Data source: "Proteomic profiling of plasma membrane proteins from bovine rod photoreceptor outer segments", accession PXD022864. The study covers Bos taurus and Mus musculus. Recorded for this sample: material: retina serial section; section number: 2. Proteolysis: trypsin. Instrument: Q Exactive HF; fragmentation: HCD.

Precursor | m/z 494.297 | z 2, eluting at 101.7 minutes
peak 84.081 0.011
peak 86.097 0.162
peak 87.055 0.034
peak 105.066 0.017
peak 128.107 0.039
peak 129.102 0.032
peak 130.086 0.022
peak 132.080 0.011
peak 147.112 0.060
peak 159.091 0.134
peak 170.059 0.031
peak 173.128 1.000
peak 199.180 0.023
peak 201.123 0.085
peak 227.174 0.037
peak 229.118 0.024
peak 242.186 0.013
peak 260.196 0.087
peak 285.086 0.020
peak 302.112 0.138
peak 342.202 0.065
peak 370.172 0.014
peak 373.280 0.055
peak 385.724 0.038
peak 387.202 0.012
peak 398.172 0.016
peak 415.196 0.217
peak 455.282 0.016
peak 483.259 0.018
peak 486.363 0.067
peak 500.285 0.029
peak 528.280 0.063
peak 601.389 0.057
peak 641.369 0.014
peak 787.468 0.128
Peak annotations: y1 +K 147.112 | y2 +L 260.196 | y3 +L 373.280 | y4 +L 486.363 | y5 +D 601.389 | y6 +W 787.468 | b2 +SI 201.123 | b3 +W 387.202 | y1-18 129.102 | y1-17 130.086 | y2-18 242.186 | y6-17^2+ 385.724 | a2 173.128 | int LL-28 199.180 | int LL 227.174 | int DL 229.118 | int WD 302.112 | int DLL 342.202 | int IWD 415.196 | int DLLL 455.282 | int IWDL 528.280 | K-17 immonium 84.081 | L/I immonium 86.097 | W immonium 159.091
Proposed sequence: SIWDLLLK [0.98]
Chemical formula: C48H78N10O12
Calculated monoisotopic mass: 986.5801 Da
Matched intensity: 91%
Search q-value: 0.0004
Order taken from the database: S1-I2